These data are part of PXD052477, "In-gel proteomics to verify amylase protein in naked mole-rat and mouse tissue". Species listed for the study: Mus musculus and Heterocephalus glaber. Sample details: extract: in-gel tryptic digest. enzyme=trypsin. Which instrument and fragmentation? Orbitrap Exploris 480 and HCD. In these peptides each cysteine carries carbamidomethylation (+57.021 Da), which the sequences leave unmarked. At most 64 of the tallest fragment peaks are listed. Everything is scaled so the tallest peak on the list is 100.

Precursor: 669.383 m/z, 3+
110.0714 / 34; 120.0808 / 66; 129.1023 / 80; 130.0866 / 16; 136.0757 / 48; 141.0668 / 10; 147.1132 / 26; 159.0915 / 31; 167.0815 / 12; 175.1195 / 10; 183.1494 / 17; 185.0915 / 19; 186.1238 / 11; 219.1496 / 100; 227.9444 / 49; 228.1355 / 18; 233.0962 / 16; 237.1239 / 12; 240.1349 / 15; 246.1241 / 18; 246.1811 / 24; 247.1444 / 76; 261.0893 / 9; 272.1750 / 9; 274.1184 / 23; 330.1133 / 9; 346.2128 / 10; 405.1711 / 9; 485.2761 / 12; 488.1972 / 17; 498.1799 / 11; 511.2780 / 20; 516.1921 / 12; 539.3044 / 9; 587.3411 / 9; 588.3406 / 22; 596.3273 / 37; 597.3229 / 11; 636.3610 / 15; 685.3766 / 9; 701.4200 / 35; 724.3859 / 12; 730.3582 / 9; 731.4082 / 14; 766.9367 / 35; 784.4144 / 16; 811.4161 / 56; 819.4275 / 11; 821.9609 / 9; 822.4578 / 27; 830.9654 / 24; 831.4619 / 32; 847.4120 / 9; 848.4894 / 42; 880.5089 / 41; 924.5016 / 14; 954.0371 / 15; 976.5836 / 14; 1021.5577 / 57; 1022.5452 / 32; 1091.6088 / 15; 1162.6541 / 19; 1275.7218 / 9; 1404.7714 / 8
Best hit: VFVQKEIADKFINEVVK
Assignment confidence: very high, 99%
Other possibilities: none found
PTMs: none
Monoisotopic mass: 2005.1248 Da
Explained intensity: 52%
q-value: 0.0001
Protein match: 4-trimethylaminobutyraldehyde dehydrogenase (Aldh9a1, Q9JLJ2)
Neutral mass: 2005.127 Da
Stretches of unproven order: Q4-K5, E14-V15
Annotation:
- 120.0808: imm. F
- 129.1023: y1-H2O
- 130.0866: y1-NH3
- 147.1132: y1
- 219.1496: a2
- 228.1355: internal-VQ
- 246.1811: y2
- 247.1444: b2
- 346.2128: b3
- 485.2761: internal-VQKE
- 587.3411: y15^3
- 588.3406: y5
- 636.3610: y16^3
- 701.4200: y6
- 731.4082: b6
- 766.9367: b13^2
- 821.9609: y14-H2O^2
- 830.9654: y14^2
- 831.4619: y14^2 isotope
- 848.4894: y7
- 880.5089: y15^2
- 954.0371: y16^2
- 976.5836: y8
- 1091.6088: y9
- 1162.6541: y10
- 1275.7218: y11
- 1404.7714: y12